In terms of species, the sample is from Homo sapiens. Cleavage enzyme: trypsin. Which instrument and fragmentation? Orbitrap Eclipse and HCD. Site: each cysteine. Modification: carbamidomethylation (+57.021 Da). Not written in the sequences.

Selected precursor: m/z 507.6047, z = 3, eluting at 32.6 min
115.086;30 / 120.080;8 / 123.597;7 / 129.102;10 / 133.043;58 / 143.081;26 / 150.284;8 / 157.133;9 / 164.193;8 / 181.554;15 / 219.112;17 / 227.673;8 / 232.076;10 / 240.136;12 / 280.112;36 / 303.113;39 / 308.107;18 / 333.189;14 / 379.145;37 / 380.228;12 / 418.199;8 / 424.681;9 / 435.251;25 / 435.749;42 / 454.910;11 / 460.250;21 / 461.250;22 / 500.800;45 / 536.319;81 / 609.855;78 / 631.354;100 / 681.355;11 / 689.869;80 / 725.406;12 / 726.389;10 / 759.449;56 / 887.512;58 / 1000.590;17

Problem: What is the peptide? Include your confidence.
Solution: AACFAIQKGLQASR 99%

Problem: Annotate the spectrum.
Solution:
m/z 333.189: y3
m/z 461.250: y4
m/z 631.354: y6
m/z 759.449: y7
m/z 380.228: y7^2
m/z 887.512: y8
m/z 1000.590: y9
m/z 500.800: y9^2
m/z 536.319: y10^2
m/z 609.855: y11^2
m/z 689.869: y12^2
m/z 460.250: y12^3
m/z 143.081: b2
m/z 303.113: b3
m/z 435.251: y8-18^2
m/z 435.749: y8-17^2
m/z 681.355: y12-17^2
m/z 115.086: a2
m/z 219.112: internal FA
m/z 232.076: internal AC
m/z 280.112: internal CF-28
m/z 308.107: internal CF
m/z 379.145: internal ACF
m/z 120.080: immonium F
m/z 133.043: immonium C(cam)